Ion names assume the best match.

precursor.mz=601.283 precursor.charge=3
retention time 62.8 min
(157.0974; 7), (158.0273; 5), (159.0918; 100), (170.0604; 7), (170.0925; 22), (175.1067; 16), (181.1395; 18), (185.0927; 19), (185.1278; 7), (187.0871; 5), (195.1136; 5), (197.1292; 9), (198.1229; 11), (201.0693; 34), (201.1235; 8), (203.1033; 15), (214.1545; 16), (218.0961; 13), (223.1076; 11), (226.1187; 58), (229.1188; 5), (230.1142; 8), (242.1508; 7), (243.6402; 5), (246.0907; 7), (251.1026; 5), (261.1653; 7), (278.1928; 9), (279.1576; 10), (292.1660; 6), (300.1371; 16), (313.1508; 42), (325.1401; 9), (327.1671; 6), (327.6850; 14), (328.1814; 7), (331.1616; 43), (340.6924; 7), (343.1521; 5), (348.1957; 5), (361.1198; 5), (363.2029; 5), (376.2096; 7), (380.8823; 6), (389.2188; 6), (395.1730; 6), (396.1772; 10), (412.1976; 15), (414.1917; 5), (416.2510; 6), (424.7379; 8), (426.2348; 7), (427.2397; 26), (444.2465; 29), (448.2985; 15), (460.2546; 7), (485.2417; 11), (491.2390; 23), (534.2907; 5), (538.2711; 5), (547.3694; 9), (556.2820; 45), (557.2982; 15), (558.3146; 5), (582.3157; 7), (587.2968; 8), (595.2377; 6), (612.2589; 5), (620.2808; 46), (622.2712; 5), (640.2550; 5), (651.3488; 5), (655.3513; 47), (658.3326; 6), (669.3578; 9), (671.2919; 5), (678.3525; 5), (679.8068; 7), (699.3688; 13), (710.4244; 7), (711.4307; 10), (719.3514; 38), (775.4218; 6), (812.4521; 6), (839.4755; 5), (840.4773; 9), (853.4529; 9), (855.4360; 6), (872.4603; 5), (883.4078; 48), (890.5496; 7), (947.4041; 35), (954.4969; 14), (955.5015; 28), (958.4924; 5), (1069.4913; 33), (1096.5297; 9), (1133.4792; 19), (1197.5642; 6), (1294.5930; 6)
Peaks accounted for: {"159.0918": "immonium W", "175.1067": "a2", "181.1395": "y1", "185.0927": "b2-H2O", "203.1033": "b2", "313.1508": "b3-H2O", "331.1616": "b3", "412.1976": "internal PQW", "416.2510": "a4", "426.2348": "b4-H2O", "427.2397": "y3-CH4SO", "444.2465": "b4", "491.2390": "y3", "556.2820": "y4-CH4SO", "620.2808": "y4", "622.2712": "y8-H2O²⁺", "640.2550": "internal PQWC[+125.0477]", "651.3488": "b6-H2O", "655.3513": "y5-CH4SO", "669.3578": "b6", "671.2919": "y9-NH3²⁺", "679.8068": "y9²⁺", "719.3514": "y5", "855.4360": "b7", "883.4078": "y6-CH4SO", "947.4041": "y6", "1069.4913": "y7-CH4SO", "1133.4792": "y7", "1294.5930": "y9-CH4SO"}
Peptide matches: {"TTQIPQWC[+125.0477]VEYM[+15.9949]R[+6.0201]": 0.90}
Taxon: Homo sapiens

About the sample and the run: The specimen is from Homo sapiens. Digestion of the proteins employed trypsin. MS instrument: Q Exactive Plus | fragmentation: HCD.